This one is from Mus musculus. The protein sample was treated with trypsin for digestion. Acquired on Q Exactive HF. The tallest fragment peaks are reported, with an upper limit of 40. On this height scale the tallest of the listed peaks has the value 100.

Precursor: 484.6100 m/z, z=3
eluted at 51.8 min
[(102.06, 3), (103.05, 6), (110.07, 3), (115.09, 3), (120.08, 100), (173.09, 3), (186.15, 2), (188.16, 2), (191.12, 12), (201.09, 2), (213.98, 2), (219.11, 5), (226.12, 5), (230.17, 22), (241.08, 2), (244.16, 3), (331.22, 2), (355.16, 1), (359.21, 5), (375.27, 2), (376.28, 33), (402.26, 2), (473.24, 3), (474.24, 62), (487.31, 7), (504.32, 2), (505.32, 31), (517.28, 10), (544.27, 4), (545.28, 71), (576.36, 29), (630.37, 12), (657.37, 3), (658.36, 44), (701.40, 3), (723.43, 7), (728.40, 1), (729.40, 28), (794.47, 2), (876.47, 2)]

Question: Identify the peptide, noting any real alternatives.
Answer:
1) [+229.1629]-EDAIAFAEK[+229.1629] (99%)

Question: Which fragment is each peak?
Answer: imm F (120.08), b3 (545.28), b2 (474.24), b4 (658.36), y1 (376.28), y2 (505.32), y3 (576.36), b5 (729.40), intact tag (230.17), int(AF-28) (191.12), a4 (630.37), a3 (517.28), y4 (723.43), y2-18 (487.31), b1 (359.21), int(AF) (219.11), imm E (102.06), int(AE-28) (173.09), a5 (701.40), y2-18^2 (244.16), int(AE) (201.09), y5 (794.47), a1 (331.22), b6 (876.47)

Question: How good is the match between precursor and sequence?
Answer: By calculation the m/z is 484.6097, which means an error of +0.6 ppm.

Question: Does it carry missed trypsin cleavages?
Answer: None were missed.

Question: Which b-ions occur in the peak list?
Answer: b1, b2, b3, b4, b5 and b6.

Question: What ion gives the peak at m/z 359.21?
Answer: mz=359.21; ion=b1; description=the first residue (E), charge 1+